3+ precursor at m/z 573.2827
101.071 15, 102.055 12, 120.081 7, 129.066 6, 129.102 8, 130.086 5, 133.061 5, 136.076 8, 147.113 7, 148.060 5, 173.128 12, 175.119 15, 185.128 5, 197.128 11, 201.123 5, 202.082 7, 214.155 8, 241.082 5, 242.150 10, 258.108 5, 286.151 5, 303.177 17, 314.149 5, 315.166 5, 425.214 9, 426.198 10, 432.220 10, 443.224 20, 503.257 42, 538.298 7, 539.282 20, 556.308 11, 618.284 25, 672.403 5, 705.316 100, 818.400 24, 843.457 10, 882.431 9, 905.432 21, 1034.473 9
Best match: QISNLQQ(deam)SISDAEQR (confidence 0.90); else QISNLQ(deam)QSISDAEQR (confidence 0.05)
The site of the modification is ambiguous.
Mods: deamidation on Q7
Monoisotopic mass: 1716.8279 Da
Precursor error: -0.9 ppm
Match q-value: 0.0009
Observed mass: 1716.826 Da
Fragment annotation under the best match:
705.32	y6
503.26	y4
618.28	y5
818.40	y7
905.43	y8
443.22	b4
539.28	b5-NH3
303.18	y2
175.12	y1
101.07	a1
102.06	imm. E
173.13	int IS-CO
556.31	b5
242.15	b2
426.20	b4-NH3
432.22	y3
1034.47	y9
882.43	b8-H2O
425.21	b4-H2O
214.16	a2
202.08	int SN
538.30	b5-H2O
315.17	int ISN
286.15	y2-NH3
258.11	int QQ(deam)
201.12	int IS

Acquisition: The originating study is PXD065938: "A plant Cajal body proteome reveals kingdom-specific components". In terms of species, the sample is from Nicotiana benthamiana. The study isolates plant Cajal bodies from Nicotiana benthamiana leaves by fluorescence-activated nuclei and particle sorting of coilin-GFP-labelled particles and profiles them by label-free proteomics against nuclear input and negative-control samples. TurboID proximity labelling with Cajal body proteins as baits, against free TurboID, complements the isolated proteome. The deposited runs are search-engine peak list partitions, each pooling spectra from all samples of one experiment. Protease for the digest: trypsin. Charge deconvolution was applied to those fragments whose charge was readable.